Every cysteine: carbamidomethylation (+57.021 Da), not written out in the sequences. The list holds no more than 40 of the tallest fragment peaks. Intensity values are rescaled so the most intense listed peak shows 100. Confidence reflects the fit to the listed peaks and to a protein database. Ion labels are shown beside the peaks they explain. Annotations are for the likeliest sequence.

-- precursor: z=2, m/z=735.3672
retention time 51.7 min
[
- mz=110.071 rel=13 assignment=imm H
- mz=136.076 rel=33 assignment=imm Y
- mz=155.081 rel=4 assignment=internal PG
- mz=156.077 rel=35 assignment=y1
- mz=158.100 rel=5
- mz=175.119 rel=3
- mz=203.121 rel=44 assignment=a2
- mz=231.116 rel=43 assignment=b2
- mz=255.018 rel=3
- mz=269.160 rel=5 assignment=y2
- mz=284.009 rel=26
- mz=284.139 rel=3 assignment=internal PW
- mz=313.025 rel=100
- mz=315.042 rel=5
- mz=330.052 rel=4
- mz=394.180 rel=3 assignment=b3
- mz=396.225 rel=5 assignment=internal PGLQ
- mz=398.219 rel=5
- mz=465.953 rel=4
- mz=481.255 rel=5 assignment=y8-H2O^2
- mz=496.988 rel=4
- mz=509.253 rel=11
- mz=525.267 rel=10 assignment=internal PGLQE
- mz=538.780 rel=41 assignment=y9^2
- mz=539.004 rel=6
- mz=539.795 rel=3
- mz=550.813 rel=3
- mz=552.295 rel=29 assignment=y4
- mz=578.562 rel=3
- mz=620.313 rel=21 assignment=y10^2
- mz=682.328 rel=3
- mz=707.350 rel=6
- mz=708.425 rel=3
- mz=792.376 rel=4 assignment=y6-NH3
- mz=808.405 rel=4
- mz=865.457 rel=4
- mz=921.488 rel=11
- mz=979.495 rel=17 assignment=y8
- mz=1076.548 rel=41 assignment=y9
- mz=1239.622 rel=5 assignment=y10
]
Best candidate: MVYPGLQEPWLH
Certainty: 0.99
Alternative assignments: none
PTMs: none | Intensity explained: 63% | Protein's organism: Homo sapiens | Observed mass: 1468.720 Da

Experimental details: Sample source (organism): Homo sapiens. Fragmentation: HCD.